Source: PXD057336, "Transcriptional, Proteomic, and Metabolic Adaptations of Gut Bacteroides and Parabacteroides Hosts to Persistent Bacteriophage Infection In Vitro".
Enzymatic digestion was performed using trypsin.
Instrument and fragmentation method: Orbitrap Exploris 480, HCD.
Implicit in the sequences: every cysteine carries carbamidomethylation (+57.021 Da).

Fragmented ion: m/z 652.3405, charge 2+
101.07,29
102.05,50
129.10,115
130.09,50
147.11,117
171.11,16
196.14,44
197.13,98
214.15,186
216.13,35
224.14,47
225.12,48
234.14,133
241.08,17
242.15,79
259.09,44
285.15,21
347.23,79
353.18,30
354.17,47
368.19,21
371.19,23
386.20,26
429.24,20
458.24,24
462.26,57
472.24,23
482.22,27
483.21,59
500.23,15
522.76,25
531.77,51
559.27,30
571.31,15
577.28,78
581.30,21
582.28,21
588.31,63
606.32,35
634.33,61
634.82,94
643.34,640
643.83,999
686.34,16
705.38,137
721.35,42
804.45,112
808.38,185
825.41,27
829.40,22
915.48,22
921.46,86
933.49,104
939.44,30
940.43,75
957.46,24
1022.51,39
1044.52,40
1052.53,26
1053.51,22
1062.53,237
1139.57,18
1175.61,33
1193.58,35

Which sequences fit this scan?
QLEEVKDDLSK (99%)

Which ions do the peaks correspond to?
643.83 (precursor-17^2) | 643.34 (precursor-18^2) | 1062.53 (y9) | 214.15 (a2) | 705.38 (y6) | 234.14 (y2) | 147.11 (y1) | 129.10 (y1-18) | 804.45 (y7) | 933.49 (y8) | 242.15 (b2) | 347.23 (y3) | 577.28 (y5) | 940.43 (b8-17) | 588.31 (y10^2) | 483.21 (b4-17) | 462.26 (y4) | 531.77 (y9^2) | 130.09 (y1-17) | 102.05 (Imm-E) | 225.12 (b2-17) | 354.17 (b3-17) | 224.14 (b2-18) | 259.09 (int(EE)) | 1044.52 (y9-18) | 216.13 (y2-18) | 1175.61 (y10) | 559.27 (y5-18) | 353.18 (b3-18) | 939.44 (b8-18) | 101.07 (a1) | 482.22 (b4-18) | 1052.53 (b9-18) | 522.76 (y9-18^2) | 957.46 (b8) | 458.24 (y8-18^2) | 371.19 (b3) | 472.24 (a4) | 915.48 (y8-18) | 1053.51 (b9-17) | 581.30 (b5-18) | 1139.57 (b10-18) | 241.08 (int(EE-18)) | 500.23 (b4)

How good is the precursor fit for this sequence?
From the calculated m/z, 652.3406, an error of -0.2 ppm follows.

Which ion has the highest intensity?
For m/z 643.83, the assignment is precursor-17^2: the whole peptide after loss of ammonia.